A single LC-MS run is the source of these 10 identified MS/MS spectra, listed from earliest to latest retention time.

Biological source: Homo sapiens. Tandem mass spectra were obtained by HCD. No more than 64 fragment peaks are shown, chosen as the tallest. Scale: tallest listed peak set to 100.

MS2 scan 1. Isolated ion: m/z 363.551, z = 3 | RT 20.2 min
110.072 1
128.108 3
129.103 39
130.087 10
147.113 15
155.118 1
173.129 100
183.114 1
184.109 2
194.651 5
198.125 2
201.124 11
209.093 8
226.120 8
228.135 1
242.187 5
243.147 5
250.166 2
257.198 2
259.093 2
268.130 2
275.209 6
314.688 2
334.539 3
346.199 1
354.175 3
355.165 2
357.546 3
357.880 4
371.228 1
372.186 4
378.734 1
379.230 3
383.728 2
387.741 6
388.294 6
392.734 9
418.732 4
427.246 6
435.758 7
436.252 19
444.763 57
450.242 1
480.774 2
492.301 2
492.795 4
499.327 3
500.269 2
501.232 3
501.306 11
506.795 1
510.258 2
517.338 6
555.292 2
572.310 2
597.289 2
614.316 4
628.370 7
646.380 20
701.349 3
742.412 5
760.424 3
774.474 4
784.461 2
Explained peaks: 173.129 a2, 444.763 y7(2+), 129.103 y1-H2O, 646.380 y5, 436.252 y7-NH3(2+), 147.113 y1, 501.306 y8(2+), 201.124 b2, 130.087 y1-NH3, 435.758 y7-H2O(2+), 628.370 y5-H2O, 275.209 y2, 387.741 y6(2+), 517.338 y4, 388.294 y3, 243.147 int NK, 194.651 y3(2+), 242.187 int LK, 774.474 y6, 492.795 y8-NH3(2+), 334.539 y8(3+), 357.546 p-H2O(3+), 379.230 y6-NH3(2+), 701.349 b6, 501.232 int NKEE, 499.327 y4-H2O, 250.166 y4-H2O(2+), 572.310 b5, 257.198 y2-H2O, 492.301 y8-H2O(2+), 259.093 int EE, 314.688 y5-H2O(2+), 228.135 int LN, 378.734 y6-H2O(2+), 371.228 int ELK, 183.114 b2-H2O
Sequence: SLNKEELKK - high
Stretches of unproven order: none

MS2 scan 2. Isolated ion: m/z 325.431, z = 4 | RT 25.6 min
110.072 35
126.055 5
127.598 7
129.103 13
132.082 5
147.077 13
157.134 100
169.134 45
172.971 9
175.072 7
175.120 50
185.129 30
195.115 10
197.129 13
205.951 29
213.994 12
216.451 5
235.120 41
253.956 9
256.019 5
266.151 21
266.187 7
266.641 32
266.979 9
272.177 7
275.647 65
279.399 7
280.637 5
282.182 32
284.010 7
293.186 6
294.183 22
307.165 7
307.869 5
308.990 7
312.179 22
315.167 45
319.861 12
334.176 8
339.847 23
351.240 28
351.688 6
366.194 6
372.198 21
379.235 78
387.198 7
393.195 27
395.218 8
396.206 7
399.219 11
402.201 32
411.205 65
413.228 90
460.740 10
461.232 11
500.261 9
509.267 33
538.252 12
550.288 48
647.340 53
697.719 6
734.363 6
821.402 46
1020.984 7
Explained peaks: 157.134 a2, 413.228 y3, 379.235 b4, 411.205 y7(2+), 275.647 y4(2+), 647.340 y5, 175.120 y1, 550.288 y4, 821.402 y7, 315.167 y5-H2O(2+), 169.134 int PV-CO, 235.120 int PH, 110.072 imm. H, 509.267 y9(2+), 282.182 b3, 266.641 y4-H2O(2+), 402.201 y7-H2O(2+), 185.129 b2, 351.240 a4, 339.847 y9(3+), 294.183 int PPV, 312.179 y2, 372.198 y10(3+), 197.129 int PV, 147.077 int SS-CO, 460.740 y8(2+), 195.115 int PP, 500.261 y9-H2O(2+), 395.218 y3-H2O, 279.399 y10(4+), 175.072 int SS, 216.451 y5(3+)
Sequence: ALPPVSSPHTHR - high
Stretches of unproven order: A1-L2

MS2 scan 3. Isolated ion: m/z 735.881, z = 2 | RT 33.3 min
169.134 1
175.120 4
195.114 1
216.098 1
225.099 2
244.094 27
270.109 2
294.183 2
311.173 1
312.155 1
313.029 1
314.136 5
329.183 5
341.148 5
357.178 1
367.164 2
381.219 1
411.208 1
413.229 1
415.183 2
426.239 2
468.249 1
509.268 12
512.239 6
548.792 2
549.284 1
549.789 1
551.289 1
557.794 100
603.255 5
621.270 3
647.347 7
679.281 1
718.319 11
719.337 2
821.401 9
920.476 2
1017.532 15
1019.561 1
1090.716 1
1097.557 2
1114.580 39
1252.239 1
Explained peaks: 557.794 y10(2+), 1114.580 y10, 244.094 b3, 1017.532 y9, 509.268 y9(2+), 821.401 y7, 647.347 y5, 329.183 a4, 175.120 y1, 920.476 y8, 548.792 y10-H2O(2+), 294.183 int PPV, 1097.557 y10-NH3, 411.208 y7(2+), 357.178 b4, 551.289 b6, 549.789 y10-NH3(2+) 13C, 413.229 y3, 216.098 a3, 468.249 int PPVSS, 549.284 y10-NH3(2+), 195.114 int PP
Sequence: GDALPPVSSPHTHR - high
Stretches of unproven order: G1-A3, P10-H11, T12-H13

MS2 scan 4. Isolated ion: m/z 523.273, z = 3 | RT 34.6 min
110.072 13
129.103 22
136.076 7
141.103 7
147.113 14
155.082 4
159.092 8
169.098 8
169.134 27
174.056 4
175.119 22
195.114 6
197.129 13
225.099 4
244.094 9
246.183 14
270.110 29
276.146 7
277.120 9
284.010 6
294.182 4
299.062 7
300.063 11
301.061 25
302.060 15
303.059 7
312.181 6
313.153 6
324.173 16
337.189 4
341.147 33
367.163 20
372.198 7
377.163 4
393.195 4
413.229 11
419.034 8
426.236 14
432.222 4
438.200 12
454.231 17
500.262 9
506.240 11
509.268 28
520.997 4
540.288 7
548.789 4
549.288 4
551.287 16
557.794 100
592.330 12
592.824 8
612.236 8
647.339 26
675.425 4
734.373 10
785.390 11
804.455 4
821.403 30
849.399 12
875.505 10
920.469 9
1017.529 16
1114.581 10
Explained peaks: 557.794 y10(2+), 341.147 b4, 821.403 y7, 270.110 b3, 509.268 y9(2+), 169.134 int PV-CO, 647.339 y5, 175.119 y1, 454.231 b5, 551.287 b6, 1017.529 y9, 324.173 y5(2+), 426.236 a5, 110.072 imm. H, 197.129 int PV, 413.229 y3, 734.373 y6, 1114.581 y10, 500.262 y9-H2O(2+), 920.469 y8, 244.094 int GDA, 312.181 y2, 195.114 int PP, 313.153 a4, 155.082 b2, 549.288 y10-H2O(2+) 13C, 294.182 int PPV, 548.789 y10-H2O(2+)
Sequence: PGDALPPVSSPHTHR - high
Stretches of unproven order: P1-G2, P11-H12

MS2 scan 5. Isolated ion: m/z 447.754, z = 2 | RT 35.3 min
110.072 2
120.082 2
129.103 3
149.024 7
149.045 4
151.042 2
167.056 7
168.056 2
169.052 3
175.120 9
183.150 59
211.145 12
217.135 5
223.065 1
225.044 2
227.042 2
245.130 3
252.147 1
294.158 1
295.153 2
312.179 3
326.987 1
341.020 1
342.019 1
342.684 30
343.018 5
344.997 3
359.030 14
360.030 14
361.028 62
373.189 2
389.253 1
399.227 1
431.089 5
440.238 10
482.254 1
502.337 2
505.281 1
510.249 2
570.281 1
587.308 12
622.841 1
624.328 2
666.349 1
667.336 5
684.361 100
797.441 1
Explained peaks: 684.361 y5, 183.150 a2, 342.684 y5(2+), 587.308 y4, 211.145 b2, 440.238 y3, 175.120 y1, 667.336 y5-NH3, 217.135 int PF-CO, 245.130 int PF, 312.179 y2, 373.189 int PFQ, 295.153 y2-NH3, 110.072 imm. H, 120.082 imm. F, 510.249 int PFQH, 797.441 y6, 570.281 y4-NH3, 399.227 y6(2+), 294.158 y4(2+)
Sequence: PIPFQHR - high
Stretches of unproven order: none

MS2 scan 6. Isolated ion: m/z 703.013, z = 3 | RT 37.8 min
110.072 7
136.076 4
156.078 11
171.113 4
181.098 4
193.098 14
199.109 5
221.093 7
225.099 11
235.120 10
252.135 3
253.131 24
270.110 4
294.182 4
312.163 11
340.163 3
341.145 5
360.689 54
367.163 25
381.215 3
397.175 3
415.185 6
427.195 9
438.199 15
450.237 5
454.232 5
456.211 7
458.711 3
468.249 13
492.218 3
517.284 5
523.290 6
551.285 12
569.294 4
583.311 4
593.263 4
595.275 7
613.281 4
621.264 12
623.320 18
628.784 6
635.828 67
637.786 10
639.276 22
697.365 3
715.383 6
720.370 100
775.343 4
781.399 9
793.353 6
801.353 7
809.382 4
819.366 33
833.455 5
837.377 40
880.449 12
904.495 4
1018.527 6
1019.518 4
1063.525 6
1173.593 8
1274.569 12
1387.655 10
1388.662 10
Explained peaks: 720.370 y7, 635.828 y13(2+), 360.689 y7(2+), 837.377 b8, 819.366 b8-H2O, 367.163 int PPGD, 253.131 y2, 639.276 b6, 623.320 y6, 438.199 int PPGDA, 468.249 int PPVSS, 551.285 int PPGDAL, 1274.569 b13, 621.264 b6-H2O, 225.099 b2, 312.163 y6(2+), 156.078 y1, 637.786 b13(2+), 235.120 y2-H2O, 1388.662 b14 13C, 1387.655 b14, 427.195 y4, 1173.593 y12, 110.072 imm. H, 415.185 int PTSE, 628.784 b13-H2O(2+), 199.109 int PT, 450.237 int PTPPG, 833.455 y8, 341.145 int PGDA, 454.232 int PGDAL, 593.263 b12-H2O(2+), 171.113 int PT-CO, 270.110 int PGD, 294.182 int PPV, 1019.518 y10, 809.382 a8, 181.098 int PT-H2O, 613.281 int PTSEPT, 904.495 y9, 340.163 y3, 381.215 int PPVS, 252.135 int PPG, 492.218 b5-H2O, 458.711 b9-H2O(2+)
Sequence: HSPTSEPTPPGDALPPVSSPH - high
Stretches of unproven order: H1-S2, P3-E6, P7-T8, P10-G11, P16-V17

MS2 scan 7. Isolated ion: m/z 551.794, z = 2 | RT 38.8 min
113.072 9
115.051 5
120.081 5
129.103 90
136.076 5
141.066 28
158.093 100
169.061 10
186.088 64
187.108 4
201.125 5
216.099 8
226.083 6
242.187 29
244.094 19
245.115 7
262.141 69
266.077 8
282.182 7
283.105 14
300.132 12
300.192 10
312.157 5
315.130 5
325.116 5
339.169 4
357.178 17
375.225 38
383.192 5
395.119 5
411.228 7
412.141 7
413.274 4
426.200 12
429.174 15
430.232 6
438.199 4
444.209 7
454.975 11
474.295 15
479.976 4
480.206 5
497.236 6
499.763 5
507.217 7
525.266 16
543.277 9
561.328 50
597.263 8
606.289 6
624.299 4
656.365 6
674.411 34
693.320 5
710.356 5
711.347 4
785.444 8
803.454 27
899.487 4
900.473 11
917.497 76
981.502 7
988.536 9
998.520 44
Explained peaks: 158.093 a2, 917.497 y8, 262.141 y2, 186.088 b2, 561.328 y5, 375.225 y3, 674.411 y6, 242.187 int LK, 803.454 y7, 244.094 int NE, 357.178 int NEL, 474.295 y4, 429.174 b4, 283.105 b3-NH3, 300.132 b3, 900.473 y8-NH3, 300.192 int LSV, 169.061 b2-NH3, 543.277 p-NH3(2+), 988.536 y9, 785.444 y7-H2O, 216.099 int NE-CO, 282.182 int LSV-H2O, 245.115 y2-NH3, 444.209 int NELS, 226.083 int NE-H2O, 201.125 int LS, 710.356 b7-H2O, 315.130 int ANE, 339.169 int NEL-H2O, 899.487 y8-H2O, 187.108 int SV
Sequence: NANELSVLKD - high
Stretches of unproven order: K9-D10

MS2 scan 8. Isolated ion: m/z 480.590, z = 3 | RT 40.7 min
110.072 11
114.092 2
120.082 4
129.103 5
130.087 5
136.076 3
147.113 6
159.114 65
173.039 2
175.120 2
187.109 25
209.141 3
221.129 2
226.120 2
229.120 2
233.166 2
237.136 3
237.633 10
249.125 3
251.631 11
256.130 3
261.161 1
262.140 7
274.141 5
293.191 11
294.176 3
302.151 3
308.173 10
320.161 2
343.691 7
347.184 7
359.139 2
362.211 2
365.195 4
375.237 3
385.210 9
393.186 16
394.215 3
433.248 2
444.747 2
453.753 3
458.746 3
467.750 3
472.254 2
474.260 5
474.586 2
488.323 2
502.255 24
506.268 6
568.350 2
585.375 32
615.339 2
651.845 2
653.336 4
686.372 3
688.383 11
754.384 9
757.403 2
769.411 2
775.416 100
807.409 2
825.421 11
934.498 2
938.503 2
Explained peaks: 502.255 b4, 393.186 y3, 825.421 y7, 251.631 b4(2+), 110.072 imm. H, 308.173 b5(2+), 754.384 y6, 385.210 b7-H2O(2+), 343.691 b6(2+), 347.184 b3-H2O, 262.140 y2, 506.268 y4, 147.113 y1, 129.103 y1-H2O, 474.260 a4, 130.087 y1-NH3, 120.082 imm. F, 365.195 b3, 653.336 y5, 458.746 b8-H2O(2+), 237.136 b2, 209.141 a2, 302.151 int ATF-H2O, 686.372 b6, 394.215 b7(2+), 467.750 b8(2+), 934.498 b8, 938.503 y8, 433.248 int LATF, 474.586 p-H2O(3+), 651.845 y11(2+), 769.411 b7-H2O, 615.339 b5, 320.161 int ATF, 362.211 int TFI, 807.409 y7-H2O
Sequence: HVQHLATFIMDK - high
Stretches of unproven order: none

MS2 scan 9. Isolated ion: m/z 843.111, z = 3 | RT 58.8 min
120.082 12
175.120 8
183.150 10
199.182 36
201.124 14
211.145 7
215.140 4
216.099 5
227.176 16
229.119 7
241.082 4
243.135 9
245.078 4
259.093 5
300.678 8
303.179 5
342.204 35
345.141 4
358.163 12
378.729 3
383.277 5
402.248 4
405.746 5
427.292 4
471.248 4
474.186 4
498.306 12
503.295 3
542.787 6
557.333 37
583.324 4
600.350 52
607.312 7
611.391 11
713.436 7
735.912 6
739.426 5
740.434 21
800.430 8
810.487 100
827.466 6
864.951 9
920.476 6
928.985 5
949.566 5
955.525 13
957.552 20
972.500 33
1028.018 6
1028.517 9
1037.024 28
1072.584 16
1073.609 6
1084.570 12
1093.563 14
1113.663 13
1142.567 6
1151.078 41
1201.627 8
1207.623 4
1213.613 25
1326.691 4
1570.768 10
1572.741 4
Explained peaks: 810.487 y7, 600.350 y5, 199.182 int LL-CO, 342.204 int LLD, 1213.613 b10, 740.434 b6, 957.552 y8, 1072.584 y9, 227.176 int LL, 201.124 int TV, 955.525 b8, 1084.570 b9, 358.163 int DIE, 498.306 b4, 120.082 imm. F, 611.391 b5, 183.150 int PL-CO, 1570.768 b13, 243.135 int IE, 300.678 y5(2+), 175.120 y1, 1201.627 y10, 229.119 int LD, 211.145 int PL, 713.436 y6, 607.312 b10(2+), 542.787 b9(2+), 827.466 b7, 259.093 int EE, 303.179 y2, 405.746 y7(2+), 216.099 int SQ, 383.277 b3, 215.140 int IE-CO, 474.186 int ESQE, 345.141 int ESQ, 471.248 int LDIE, 583.324 y5-NH3, 402.248 y3, 241.082 int EE-H2O, 245.078 int ED, 1326.691 b11, 503.295 y4
Sequence: RLLDIESQEELEDFPLPTVQR - high
Stretches of unproven order: R1-L3

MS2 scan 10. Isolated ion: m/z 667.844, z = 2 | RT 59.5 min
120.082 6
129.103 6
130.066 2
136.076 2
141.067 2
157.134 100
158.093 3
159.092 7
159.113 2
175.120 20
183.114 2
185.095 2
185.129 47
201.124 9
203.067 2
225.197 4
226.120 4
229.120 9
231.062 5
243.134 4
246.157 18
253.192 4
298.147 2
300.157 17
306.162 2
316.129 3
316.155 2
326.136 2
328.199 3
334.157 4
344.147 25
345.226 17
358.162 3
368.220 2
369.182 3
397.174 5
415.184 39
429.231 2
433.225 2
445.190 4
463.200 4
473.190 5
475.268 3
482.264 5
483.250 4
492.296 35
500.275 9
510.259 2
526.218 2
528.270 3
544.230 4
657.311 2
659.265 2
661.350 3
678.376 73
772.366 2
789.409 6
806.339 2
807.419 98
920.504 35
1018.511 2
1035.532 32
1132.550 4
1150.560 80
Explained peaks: 157.134 a2, 807.419 y6, 1150.560 y9, 678.376 y5, 185.129 b2, 415.184 b4, 492.296 y4, 920.504 y7, 1035.532 y8, 344.147 int LDD, 175.120 y1, 246.157 y2, 300.157 b3, 345.226 y3, 500.275 a5, 229.120 int LD, 201.124 int LD-CO, 159.092 imm. W, 789.409 y6-H2O, 120.082 imm. F, 231.062 int DD, 473.190 int DDIE, 397.174 b4-H2O, 445.190 int EWF-H2O, 1132.550 y9-H2O, 334.157 int WF, 243.134 int IE, 463.200 int EWF, 316.129 int EW, 328.199 y3-NH3, 661.350 y5-NH3, 358.162 int DIE, 528.270 b5, 158.093 y1-NH3, 475.268 y4-NH3, 1018.511 y8-NH3, 433.225 int WFV, 306.162 int WF-CO, 657.311 b6, 203.067 int DD-CO, 510.259 b5-H2O
Sequence: ALDDIEWFVAR - high
Stretches of unproven order: A1-L2